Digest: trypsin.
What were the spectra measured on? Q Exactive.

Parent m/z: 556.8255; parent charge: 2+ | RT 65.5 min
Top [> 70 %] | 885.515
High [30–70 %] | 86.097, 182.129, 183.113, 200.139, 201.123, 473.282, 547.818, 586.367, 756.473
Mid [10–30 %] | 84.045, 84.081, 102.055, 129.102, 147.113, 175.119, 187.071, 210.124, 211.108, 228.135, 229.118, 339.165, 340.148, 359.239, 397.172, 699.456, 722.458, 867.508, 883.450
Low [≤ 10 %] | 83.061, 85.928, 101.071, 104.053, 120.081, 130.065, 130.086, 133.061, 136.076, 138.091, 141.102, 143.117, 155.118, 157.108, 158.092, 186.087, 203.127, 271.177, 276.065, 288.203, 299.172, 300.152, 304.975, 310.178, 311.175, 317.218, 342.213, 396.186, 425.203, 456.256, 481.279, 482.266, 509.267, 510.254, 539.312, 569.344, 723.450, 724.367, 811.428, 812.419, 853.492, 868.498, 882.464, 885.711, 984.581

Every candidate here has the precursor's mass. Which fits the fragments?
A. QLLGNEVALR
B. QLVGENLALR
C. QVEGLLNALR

Answer: C (QVEGLLNALR).

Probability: 0.99
Peak labels:
Imm-E-H2O: 84.045
Imm-L/I: 86.097
a1: 101.071
Imm-E: 102.055
y1-H2O: 157.108
y1-NH3: 158.092
y1: 175.119
NA internal: 186.087
EG internal: 187.071
a2: 200.139
VE-CO internal: 201.123
b2-H2O: 210.124
b2-NH3: 211.108
b2: 228.135
VE internal: 229.118
y2-NH3: 271.177
y2: 288.203
LNA internal: 299.172
b3-H2O: 339.165
b3-NH3: 340.148
y3-NH3: 342.213
y3: 359.239
b4-H2O: 396.186
b4-NH3: 397.172
y4-NH3: 456.256
y4: 473.282
b5-H2O: 509.267
b5-NH3: 510.254
precursor-H2O²⁺: 547.818
y5-NH3: 569.344
y5: 586.367
y6: 699.456
y7: 756.473
y8-H2O: 867.508
y8: 885.515
y9: 984.581